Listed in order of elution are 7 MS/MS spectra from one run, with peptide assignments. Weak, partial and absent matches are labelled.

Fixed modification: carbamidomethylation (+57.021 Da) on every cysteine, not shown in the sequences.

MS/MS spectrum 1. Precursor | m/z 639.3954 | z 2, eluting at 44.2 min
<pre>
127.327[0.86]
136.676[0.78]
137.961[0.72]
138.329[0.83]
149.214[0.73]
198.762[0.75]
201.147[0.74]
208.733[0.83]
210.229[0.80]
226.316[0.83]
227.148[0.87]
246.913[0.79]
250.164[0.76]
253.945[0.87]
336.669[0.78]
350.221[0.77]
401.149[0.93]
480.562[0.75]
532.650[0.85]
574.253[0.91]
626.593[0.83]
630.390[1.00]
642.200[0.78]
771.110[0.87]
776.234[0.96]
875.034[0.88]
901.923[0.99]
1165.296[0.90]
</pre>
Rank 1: no peptide assigned
Neutral mass: 1276.776 Da

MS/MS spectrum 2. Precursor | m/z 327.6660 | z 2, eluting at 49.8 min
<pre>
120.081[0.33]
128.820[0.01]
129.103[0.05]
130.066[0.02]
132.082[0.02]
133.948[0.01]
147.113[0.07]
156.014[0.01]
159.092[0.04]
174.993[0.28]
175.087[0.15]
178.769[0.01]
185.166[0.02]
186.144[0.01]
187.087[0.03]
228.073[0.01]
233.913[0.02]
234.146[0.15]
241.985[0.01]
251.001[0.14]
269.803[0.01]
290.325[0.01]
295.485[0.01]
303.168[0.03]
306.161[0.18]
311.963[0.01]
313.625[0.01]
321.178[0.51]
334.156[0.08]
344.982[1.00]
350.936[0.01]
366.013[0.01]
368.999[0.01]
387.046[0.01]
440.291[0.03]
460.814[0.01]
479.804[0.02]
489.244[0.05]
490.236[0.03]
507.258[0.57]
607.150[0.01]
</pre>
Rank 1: none found
Neutral mass: 653.317 Da

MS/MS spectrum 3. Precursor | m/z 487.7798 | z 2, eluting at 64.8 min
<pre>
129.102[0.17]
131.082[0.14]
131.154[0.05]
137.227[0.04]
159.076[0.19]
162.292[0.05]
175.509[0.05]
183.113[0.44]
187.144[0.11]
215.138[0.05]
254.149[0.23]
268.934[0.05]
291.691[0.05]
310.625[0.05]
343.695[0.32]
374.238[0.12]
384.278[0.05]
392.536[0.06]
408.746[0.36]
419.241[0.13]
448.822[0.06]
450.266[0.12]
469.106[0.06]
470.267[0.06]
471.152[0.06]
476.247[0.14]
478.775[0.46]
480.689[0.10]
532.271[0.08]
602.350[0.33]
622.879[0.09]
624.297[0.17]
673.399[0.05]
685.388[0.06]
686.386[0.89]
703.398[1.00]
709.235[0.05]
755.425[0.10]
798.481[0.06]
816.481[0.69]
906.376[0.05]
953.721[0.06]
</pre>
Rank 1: GTLTK(succ)NLK
Confidence: moderate
Other contenders: none in contention
Neutral mass: 973.545 Da
Ions assigned:
- 129.102: y1-H2O
- 131.082: a2
- 159.076: b2
- 187.144: TL-CO internal
- 215.138: TL internal
- 254.149: b3-H2O
- 374.238: y3
- 408.746: y6++
- 450.266: y7-H2O++
- 478.775: prec-H2O++
- 602.350: y4
- 685.388: y5-H2O
- 703.398: y5
- 816.481: y6

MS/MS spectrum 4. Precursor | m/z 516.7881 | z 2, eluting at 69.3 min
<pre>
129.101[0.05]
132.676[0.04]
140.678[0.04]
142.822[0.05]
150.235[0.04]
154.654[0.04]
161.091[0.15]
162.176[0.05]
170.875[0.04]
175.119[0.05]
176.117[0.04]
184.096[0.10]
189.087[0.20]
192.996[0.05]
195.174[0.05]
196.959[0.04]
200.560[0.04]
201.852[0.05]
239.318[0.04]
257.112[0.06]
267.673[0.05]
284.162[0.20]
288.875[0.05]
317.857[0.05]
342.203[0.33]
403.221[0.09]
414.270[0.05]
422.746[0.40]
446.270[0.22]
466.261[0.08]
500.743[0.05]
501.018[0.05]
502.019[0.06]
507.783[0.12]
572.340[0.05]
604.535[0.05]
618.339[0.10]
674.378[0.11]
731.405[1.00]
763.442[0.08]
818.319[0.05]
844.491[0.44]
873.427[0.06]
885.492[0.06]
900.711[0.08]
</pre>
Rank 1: TSIGK(succ)SIAR
Confidence: strong
Other contenders: none in contention
Source protein: Lon protease homolog, mitochondrial (PIM1, P36775) | Protein's organism: Saccharomyces cerevisiae | Neutral mass: 1031.562 Da
Ions assigned:
- 161.091: a2
- 175.119: y1
- 189.087: b2
- 284.162: b3-H2O
- 422.746: y7++
- 446.270: y4
- 466.261: y8++
- 507.783: prec-H2O++
- 674.378: y5
- 731.405: y6
- 844.491: y7

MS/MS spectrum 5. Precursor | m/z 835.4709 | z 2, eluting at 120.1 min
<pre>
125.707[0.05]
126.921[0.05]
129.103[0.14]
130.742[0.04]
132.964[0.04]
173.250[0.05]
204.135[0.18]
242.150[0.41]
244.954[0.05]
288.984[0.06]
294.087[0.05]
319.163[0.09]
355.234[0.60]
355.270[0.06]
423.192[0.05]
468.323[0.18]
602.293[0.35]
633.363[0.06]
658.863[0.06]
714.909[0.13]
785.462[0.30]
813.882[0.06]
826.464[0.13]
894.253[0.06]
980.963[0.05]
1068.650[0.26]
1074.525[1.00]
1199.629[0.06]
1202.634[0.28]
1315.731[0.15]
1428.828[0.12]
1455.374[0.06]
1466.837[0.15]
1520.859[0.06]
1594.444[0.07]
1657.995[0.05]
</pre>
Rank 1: LQLLKPFK(succ)PWDGK
Confidence: very strong
Other contenders: none in contention
Source protein: Aconitate hydratase, mitochondrial (ACO1, P19414) | Protein's organism: Saccharomyces cerevisiae | Neutral mass: 1668.927 Da
Ions assigned:
- 129.103: y1-H2O
- 204.135: y2
- 242.150: b2
- 319.163: y3
- 355.234: b3
- 355.270: LLK internal
- 468.323: b4
- 602.293: y5
- 714.909: y11++
- 826.464: prec-H2O++
- 1068.650: b8
- 1074.525: y8
- 1202.634: y9

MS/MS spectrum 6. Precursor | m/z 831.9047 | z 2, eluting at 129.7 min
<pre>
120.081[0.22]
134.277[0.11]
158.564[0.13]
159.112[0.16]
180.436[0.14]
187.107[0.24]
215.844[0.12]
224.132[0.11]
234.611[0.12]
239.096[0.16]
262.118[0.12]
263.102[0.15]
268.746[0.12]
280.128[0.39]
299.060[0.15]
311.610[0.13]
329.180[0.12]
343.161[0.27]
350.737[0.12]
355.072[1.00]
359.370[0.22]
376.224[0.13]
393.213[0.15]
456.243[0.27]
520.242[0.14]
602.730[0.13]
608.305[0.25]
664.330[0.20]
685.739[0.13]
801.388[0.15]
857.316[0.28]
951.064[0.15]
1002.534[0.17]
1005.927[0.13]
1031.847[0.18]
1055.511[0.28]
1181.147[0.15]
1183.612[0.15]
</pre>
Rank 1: no confident match
Neutral mass: 1661.795 Da

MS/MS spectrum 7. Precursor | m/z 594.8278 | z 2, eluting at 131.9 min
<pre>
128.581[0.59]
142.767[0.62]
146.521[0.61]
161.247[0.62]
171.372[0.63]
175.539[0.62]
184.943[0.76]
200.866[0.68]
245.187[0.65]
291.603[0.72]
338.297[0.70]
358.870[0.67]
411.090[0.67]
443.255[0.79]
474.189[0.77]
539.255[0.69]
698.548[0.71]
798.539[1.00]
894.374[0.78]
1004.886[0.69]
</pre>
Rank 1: none found
Neutral mass: 1187.641 Da

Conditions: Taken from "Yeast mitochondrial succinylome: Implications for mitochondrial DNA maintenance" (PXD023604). Source organism: Saccharomyces cerevisiae. The sample: material: mitochondria (mitoplasts); genotype: wild type; extract: anti-succinyllysine enrichment. Proteins were proteolysed with trypsin. Acquisition details: instrument LTQ Orbitrap Elite, fragmentation HCD.